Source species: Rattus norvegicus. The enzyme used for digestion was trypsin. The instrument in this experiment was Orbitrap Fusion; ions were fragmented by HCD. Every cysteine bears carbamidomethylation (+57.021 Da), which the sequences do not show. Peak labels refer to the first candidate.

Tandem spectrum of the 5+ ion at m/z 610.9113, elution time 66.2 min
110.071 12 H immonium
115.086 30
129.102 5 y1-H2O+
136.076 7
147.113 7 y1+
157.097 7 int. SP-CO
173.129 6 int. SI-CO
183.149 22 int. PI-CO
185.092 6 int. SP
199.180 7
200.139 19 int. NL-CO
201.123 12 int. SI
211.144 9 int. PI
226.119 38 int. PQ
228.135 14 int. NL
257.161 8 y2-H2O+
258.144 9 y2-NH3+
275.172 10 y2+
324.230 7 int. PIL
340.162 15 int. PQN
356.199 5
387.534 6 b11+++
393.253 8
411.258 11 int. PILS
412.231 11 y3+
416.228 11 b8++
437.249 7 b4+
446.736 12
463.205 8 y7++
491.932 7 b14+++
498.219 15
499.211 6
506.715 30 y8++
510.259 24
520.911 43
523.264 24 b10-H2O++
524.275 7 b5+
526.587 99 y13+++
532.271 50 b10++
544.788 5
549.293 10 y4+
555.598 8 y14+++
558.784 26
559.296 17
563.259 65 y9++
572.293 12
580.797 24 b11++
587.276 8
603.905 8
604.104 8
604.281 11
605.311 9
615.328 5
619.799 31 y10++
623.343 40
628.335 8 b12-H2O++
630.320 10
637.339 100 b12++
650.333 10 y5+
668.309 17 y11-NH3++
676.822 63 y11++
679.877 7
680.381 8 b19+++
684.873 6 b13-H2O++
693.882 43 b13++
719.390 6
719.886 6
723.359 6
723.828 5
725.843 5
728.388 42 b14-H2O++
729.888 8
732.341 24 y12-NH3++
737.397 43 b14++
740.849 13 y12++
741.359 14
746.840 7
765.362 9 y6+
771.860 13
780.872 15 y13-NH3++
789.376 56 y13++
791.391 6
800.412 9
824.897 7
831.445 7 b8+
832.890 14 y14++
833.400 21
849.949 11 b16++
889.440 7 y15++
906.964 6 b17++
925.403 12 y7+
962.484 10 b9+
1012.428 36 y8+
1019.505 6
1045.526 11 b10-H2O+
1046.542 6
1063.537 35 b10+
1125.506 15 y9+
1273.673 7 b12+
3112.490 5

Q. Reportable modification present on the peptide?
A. Negative.

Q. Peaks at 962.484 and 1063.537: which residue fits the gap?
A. gap=101.053; residue=threonine (T); residue mass=101.048

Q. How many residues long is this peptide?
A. A total of 27 residues.

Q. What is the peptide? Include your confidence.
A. VSIHSLGHMTPILSPQNLLSCDTHHQK (99%)

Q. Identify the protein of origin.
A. Tubulointerstitial nephritis antigen-like (Tinagl1, Q9EQT5), residues 241 to 267.

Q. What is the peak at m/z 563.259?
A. Identity of m/z 563.259: y9++ - the last 9 residues (LSCDTHHQK), charge 2+.

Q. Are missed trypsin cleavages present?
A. It has none.

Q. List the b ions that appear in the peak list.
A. b4, b5, b8, b9, b10, b11, b12, b13, b14, b16, b17 and b19.